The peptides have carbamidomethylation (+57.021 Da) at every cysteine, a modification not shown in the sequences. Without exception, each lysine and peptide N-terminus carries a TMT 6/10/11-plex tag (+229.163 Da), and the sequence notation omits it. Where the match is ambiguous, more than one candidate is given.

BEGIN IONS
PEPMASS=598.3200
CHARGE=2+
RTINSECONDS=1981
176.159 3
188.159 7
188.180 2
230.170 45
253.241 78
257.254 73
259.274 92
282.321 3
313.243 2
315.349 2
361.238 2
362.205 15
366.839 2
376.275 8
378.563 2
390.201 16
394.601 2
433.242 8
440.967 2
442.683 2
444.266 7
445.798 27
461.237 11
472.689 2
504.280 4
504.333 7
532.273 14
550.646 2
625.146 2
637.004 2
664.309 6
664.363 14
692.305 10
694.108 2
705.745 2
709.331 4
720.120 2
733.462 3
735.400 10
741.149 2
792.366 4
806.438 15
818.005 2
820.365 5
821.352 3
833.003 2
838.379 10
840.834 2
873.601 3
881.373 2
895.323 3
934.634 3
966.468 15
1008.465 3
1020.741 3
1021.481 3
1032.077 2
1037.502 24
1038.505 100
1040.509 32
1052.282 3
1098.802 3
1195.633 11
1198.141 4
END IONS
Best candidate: CAAGCAK
Probability: 50%
Lower-ranked matches: CAACGAK 40%
Precursor neutral mass: 1194.625 Da
Fragment matches (top candidate): intact tag (230.170) | b1 (390.201) | y6 (806.438) | a1 (362.205) | b3 (532.273) | y4 (664.363) | b2 (461.237) | precursor (1195.633) | y5 (735.400) | a2 (433.242) | y1 (376.275) | b6 (820.365) | a6 (792.366) | a3 (504.280)

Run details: organism=Mytilus galloprovincialis. The sample: run type: fraction series; material: gills; mixed conditions: control, solvent control (acetone) and TDCPP 10 µg/L at 7 and 28 days; extract: high pH reversed-phase peptide fraction; fraction: fraction 5. Proteolytic enzyme: trypsin. Tandem mass spectra were obtained on LTQ Orbitrap Elite.